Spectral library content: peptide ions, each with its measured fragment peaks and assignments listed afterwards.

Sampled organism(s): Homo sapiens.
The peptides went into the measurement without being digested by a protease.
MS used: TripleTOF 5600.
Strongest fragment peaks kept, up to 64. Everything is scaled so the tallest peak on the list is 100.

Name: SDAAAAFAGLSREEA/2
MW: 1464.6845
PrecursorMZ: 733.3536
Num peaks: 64
110.072 23
235.111 20
257.208 24
274.102 25 b3
274.111 36
345.146 46 b4
462.173 25
469.213 39 b6-H2O
510.218 27
515.209 20
547.206 21
569.230 21
591.261 21 y5
616.291 30 b7-H2O
628.635 21
704.354 21 y6
722.394 22
739.437 20
743.361 20 y7-H2O
743.390 20
761.349 22
761.364 22
761.372 22
761.380 59 y7
761.392 60
761.399 44
761.419 44
792.315 33
792.327 23
802.377 23
832.407 54
832.420 46 y8
832.434 92
890.439 25
939.369 23
979.466 31
979.487 100 y9
979.498 56
979.519 49
979.558 24
1017.510 24
1032.494 24 y10-H2O
1050.522 24 y10
1050.542 57
1050.573 41
1050.586 24
1066.546 29
1103.574 25 y11-H2O
1121.518 34
1121.556 34 y11
1121.587 58
1192.611 25 y12
1307.662 32
1405.740 27
1439.681 27
1446.637 20
1447.599 24
1447.640 30
1464.652 20
1465.642 55
1465.655 26
1741.794 45
1779.840 40
1956.899 31
Conf.: 0.99